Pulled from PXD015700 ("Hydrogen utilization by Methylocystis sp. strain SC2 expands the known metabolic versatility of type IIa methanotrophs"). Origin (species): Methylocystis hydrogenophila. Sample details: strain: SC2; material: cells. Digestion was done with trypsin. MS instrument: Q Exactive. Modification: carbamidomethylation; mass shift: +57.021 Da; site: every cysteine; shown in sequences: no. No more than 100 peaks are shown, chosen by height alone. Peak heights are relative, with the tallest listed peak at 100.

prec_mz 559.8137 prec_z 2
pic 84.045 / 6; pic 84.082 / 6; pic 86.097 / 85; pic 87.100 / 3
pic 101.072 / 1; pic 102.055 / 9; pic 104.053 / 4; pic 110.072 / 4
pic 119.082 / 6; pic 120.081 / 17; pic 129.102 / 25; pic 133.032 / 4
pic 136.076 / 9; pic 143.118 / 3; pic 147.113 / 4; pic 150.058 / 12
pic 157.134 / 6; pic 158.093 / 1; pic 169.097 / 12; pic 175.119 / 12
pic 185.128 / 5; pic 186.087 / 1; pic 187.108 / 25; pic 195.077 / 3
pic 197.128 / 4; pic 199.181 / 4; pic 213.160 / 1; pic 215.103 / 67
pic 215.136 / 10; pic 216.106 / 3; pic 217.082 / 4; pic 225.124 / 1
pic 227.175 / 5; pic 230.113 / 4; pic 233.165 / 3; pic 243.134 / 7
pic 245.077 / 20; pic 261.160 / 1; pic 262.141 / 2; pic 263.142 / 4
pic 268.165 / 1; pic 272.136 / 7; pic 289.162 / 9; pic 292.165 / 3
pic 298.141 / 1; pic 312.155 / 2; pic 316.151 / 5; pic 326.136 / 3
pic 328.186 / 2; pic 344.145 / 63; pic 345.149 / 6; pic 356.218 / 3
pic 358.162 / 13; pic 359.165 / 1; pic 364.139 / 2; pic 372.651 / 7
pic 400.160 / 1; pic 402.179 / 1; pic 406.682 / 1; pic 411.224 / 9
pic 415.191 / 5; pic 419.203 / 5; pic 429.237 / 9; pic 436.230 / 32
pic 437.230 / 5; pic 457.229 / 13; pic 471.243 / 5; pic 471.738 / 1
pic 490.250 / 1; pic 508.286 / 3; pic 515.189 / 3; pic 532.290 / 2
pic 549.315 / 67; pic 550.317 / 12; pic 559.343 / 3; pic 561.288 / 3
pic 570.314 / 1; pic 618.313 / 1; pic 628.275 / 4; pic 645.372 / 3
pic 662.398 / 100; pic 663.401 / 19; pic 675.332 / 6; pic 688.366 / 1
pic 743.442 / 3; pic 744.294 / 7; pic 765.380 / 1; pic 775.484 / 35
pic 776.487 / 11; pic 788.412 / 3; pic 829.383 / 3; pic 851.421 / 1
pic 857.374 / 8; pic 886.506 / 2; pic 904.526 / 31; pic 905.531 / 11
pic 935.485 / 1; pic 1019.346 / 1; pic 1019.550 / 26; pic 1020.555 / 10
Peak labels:
84.045  E-18 immonium
86.097  L/I immonium
87.100  L/I immonium M+1
102.055  E immonium
120.081  F immonium
158.093  y1-17
175.119  y1
187.108  a2
199.181  internal-II-28
215.103  b2
216.106  b2 M+1
217.082  internal-DE-28
225.124  internal-EI-18
227.175  internal-II
233.165  internal-LF-28
243.134  internal-EI
245.077  internal-DE
261.160  internal-LF
272.136  y2-17
289.162  y2
316.151  a3
326.136  b3-18
344.145  b3
345.149  b3 M+1
356.218  internal-EII
358.162  internal-DEI
359.165  internal-DEI M+1
419.203  y3-17
429.237  a4
436.230  y3
437.230  y3 M+1
457.229  b4
471.243  internal-DEII
532.290  y4-17
549.315  y4
550.317  y4 M+1
570.314  b5
645.372  y5-17
662.398  y5
663.401  y5 M+1
775.484  y6
776.487  y6 M+1
886.506  y7-18
904.526  y7
905.531  y7 M+1
1019.550  y8
1020.555  y8 M+1
Peptide call: VDEIILFNR
Confidence: 99%
Modified residues: none | Elemental formula: C51H83N13O15 | Theoretical neutral mass: 1117.6132 Da | Error: -0.3 ppm | Matched intensity: 78% | Bond coverage: 8 of 8 | Protein match: Chaperone protein ClpB (clpB, A0ABX6ENM8) | Residues: 756-764 | Neutral mass: 1117.613 Da
Likely also present: IAYKPGLFLNADLDK [z=3] - y1 147.113, b2 185.128, y2 262.141, y4 490.250, y5 561.288, y6 675.332, b7 743.442, y7 788.412, y8 935.485